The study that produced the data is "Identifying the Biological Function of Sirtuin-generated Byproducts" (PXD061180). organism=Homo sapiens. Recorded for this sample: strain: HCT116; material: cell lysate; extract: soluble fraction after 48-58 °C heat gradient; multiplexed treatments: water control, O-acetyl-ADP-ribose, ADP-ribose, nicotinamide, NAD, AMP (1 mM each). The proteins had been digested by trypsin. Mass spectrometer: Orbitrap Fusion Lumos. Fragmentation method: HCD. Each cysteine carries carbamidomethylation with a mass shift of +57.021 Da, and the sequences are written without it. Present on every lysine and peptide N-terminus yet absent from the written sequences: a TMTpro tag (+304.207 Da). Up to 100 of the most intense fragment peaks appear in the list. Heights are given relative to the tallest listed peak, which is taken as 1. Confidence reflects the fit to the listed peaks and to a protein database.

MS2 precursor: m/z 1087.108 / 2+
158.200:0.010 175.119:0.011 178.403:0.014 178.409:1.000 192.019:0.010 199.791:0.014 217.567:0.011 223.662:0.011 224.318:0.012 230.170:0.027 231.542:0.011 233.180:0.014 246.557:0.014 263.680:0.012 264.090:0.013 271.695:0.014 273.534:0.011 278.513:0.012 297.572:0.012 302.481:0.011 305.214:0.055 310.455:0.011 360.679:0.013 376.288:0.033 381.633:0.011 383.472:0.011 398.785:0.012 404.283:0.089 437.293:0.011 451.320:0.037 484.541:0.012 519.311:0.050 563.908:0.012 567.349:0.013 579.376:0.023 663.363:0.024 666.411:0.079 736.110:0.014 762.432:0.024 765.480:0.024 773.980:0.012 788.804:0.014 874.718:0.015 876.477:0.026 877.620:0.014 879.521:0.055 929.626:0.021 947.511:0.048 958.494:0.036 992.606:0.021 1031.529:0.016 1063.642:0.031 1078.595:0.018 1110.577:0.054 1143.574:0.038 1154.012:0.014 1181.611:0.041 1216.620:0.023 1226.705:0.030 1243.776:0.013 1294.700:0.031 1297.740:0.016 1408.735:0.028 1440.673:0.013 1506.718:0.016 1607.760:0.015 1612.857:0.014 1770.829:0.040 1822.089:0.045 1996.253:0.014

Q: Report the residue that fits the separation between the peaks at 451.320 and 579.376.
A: The distance between the peaks is 128.056, which fits the residue mass of glutamine (Q), 128.059.

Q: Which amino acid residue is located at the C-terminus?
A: K, lysine.

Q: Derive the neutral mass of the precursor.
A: The expression (m/z − 1.00728) × 2 evaluates to 2172.201 Da.

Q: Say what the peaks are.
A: 451.320 y1 +K, 579.376 y2 +Q, 666.411 y3 +S, 765.480 y4 +V, 879.521 y5 +N, 992.606 y6 +I, 1063.642 y7 +A, 1226.705 y8 +Y, 1297.740 y9 +A, 404.283 b1 +V, 519.311 b2 +D, 663.363 b4 +GS, 762.432 b5 +V, 876.477 b6 +N, 947.511 b7 +A, 1110.577 b8 +Y, 1181.611 b9 +A, 1294.700 b10 +I, 1408.735 b11 +N, 376.288 a1, 1078.595 prec-NH3++, 305.214 cleaved tag

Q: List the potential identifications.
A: VDGSVNAYAINVSQK
Estimated confidence: 99%

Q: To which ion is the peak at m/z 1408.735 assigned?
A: mz=1408.735; ion=b11; description=the first 11 residues (VDGSVNAYAIN), charge 1+

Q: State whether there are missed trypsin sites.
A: None were missed.

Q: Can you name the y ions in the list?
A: y1, y2, y3, y4, y5, y6, y7, y8 and y9.

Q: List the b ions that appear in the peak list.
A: b1, b2, b4, b5, b6, b7, b8, b9, b10 and b11.